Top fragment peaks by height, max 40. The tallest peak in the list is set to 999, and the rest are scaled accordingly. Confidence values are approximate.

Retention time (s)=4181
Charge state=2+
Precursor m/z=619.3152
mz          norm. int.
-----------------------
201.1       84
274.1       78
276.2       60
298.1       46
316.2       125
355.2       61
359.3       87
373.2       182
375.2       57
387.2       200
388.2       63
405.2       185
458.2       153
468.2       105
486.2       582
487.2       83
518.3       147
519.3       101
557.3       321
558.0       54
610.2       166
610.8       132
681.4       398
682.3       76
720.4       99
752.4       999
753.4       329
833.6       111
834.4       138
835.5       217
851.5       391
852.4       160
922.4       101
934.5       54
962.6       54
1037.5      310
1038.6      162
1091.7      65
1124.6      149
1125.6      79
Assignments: [(276.2, "y2"), (405.2, "y3"), (518.3, "y4"), (681.4, "y5"), (752.4, "y6"), (851.5, "y7"), (922.4, "y8"), (1037.5, "y9"), (1124.6, "y10"), (201.1, "b2"), (316.2, "b3"), (387.2, "b4"), (486.2, "b5"), (557.3, "b6"), (720.4, "b7"), (833.6, "b8"), (962.6, "b9"), (1091.7, "b10"), (834.4, "y7-NH3"), (298.1, "b3-H2O"), (468.2, "b5-H2O"), (359.3, "a4"), (934.5, "a9"), (610.2, "prec-H2O^2"), (487.2, "b5 isotope"), (682.3, "y5 isotope"), (753.4, "y6 isotope"), (852.4, "y7 isotope"), (1038.6, "y9 isotope"), (1125.6, "y10 isotope")]
Peptide call: ISDAVAYIEEK, probability 0.99
Modified residues: none | Cleavages seen: 10 of 10 | Protein: Uncharacterized protein (AB1Y20_022302, A0AB34JJ75) | Protein positions: 69-79 | Neutral mass: 1236.616 Da | Order not shown by the fragments: none

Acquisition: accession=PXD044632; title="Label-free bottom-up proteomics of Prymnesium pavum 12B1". Species of origin: Prymnesium parvum. Conditions of this sample: strain: 12B1; material: lyophilized cell pellet; extract: tryptic peptides (urea/SDS lysate). Cleaved with trypsin. Peptides were fragmented with CID and the spectra were recorded on Orbitrap Fusion. Fragment tolerance: 0.5 m/z.